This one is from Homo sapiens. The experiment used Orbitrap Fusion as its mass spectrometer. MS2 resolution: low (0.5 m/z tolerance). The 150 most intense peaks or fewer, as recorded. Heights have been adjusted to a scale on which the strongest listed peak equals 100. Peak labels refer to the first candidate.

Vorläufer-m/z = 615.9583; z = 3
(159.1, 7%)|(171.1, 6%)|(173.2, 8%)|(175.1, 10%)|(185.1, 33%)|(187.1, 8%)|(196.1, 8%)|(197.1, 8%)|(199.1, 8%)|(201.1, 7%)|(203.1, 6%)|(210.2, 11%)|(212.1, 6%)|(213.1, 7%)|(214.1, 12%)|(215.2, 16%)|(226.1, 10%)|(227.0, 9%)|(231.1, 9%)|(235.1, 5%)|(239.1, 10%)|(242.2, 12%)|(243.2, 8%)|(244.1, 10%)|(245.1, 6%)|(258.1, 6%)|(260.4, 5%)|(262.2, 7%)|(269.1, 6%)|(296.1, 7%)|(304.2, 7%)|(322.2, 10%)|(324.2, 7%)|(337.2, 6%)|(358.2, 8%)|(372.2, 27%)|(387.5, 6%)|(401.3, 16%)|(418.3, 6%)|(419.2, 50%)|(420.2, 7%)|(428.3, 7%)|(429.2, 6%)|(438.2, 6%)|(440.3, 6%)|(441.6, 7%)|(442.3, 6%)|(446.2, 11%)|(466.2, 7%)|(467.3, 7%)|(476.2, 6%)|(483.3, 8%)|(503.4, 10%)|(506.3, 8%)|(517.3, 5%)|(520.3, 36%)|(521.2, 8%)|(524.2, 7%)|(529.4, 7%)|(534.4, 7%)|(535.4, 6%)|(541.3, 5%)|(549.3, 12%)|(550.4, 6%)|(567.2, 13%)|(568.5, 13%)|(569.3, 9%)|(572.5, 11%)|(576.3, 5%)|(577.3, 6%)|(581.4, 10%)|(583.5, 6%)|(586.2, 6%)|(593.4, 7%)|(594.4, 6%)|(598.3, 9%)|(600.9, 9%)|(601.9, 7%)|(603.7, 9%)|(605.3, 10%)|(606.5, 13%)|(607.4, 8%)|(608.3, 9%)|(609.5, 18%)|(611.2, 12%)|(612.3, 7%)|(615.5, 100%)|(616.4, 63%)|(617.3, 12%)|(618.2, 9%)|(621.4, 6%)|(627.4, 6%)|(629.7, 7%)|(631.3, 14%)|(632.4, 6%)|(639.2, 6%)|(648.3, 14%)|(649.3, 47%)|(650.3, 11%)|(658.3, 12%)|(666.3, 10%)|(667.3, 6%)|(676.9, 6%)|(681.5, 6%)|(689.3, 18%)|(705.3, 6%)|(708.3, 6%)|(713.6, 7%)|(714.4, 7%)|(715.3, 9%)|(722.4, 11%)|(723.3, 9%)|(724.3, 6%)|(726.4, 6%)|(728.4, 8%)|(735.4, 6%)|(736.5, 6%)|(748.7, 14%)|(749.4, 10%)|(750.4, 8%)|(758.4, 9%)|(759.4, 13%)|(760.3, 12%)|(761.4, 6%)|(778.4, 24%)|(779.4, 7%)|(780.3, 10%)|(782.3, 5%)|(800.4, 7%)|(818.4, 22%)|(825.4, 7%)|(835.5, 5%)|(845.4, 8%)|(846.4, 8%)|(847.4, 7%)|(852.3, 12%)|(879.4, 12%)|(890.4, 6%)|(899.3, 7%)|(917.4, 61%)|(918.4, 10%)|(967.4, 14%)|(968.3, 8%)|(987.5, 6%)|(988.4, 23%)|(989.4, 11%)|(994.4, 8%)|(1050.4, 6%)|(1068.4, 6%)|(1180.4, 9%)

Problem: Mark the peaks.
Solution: 185.1 y1, 322.2 y2, 419.2 y3, 520.3 y4, 649.3 y5, 778.4 y6, 879.4 y7, 994.4 y8, 1180.4 y10, 759.4 y13++, 466.2 b5, 567.2 b6, 666.3 b7, 967.4 b10, 1068.4 b11, 304.2 y2-H2O, 212.1 b3-H2O, 549.3 b6-H2O, 648.3 b7-H2O, 631.3 y5-H2O or y11-H2O++, 852.3 b9 or y15++, 420.2 y3 M+1, 521.2 y4 M+1, 650.3 y5 M+1, 779.4 y6 M+1, 968.3 b10 M+1

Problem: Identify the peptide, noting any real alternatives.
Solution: AASVHTVGEDTEETPHR(+10) (prob. 0.99)

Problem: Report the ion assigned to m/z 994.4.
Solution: m/z 994.4 is labelled y8, which refers to the last 8 residues (DTEETPHR), charge 1+.

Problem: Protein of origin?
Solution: Ribonucleases P/MRP protein subunit POP1 (POP1, Q99575), residues 449 to 465.